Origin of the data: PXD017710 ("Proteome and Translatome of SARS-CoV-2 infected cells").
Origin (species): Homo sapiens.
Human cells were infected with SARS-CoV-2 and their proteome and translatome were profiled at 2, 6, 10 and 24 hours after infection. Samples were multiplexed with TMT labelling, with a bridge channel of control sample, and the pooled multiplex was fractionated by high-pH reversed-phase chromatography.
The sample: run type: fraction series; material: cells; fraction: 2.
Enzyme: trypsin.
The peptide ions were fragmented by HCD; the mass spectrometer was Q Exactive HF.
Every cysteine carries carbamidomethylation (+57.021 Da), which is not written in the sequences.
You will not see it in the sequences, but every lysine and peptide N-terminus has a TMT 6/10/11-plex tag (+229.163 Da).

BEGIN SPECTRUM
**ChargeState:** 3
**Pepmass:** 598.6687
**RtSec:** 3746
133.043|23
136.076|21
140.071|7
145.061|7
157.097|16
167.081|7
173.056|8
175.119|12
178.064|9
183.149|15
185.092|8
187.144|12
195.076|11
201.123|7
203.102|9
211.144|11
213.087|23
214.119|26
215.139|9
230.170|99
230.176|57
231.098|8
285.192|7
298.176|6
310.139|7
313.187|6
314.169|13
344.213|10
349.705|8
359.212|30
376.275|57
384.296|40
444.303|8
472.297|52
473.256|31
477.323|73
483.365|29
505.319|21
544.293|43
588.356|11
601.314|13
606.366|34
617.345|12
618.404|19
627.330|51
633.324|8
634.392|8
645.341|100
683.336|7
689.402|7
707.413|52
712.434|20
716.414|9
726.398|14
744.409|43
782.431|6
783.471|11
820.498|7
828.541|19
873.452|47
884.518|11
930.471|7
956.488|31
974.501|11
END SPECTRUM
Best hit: NEATVETLTETK
Estimated probability: 0.99
Runners-up: n/a
Mods: only the fixed ones | Calculated mass: 1792.9824 Da | Precursor error: +1.0 ppm | Intensity explained: 58% | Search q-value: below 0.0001 | Protein: ATP-dependent RNA helicase DDX24 (DDX24, Q9GZR7) | Position in protein: 556-567 | Order taken from the database: none
Fragment annotation: 187.144 [int(TL-CO)] | 201.123 [int(TV)] | 203.102 [int(ET-CO)] | 213.087 [int(ET-H2O)] | 215.139 [int(TL)] | 230.170 [intact tag] | 231.098 [int(ET)] | 344.213 [b1+] | 376.275 [y1+] | 473.256 [b2+] | 477.323 [y2+] | 544.293 [b3+] | 588.356 [y3-H2O+] | 606.366 [y3+] | 617.345 [y9-NH3++] | 627.330 [b4-H2O+] | 645.341 [b4+] | 689.402 [y4-H2O+] | 707.413 [y4+] | 716.414 [a5+] | 726.398 [b5-H2O+] | 744.409 [b5+] | 820.498 [y5+] | 873.452 [b6+] | 956.488 [b7-H2O+] | 974.501 [b7+]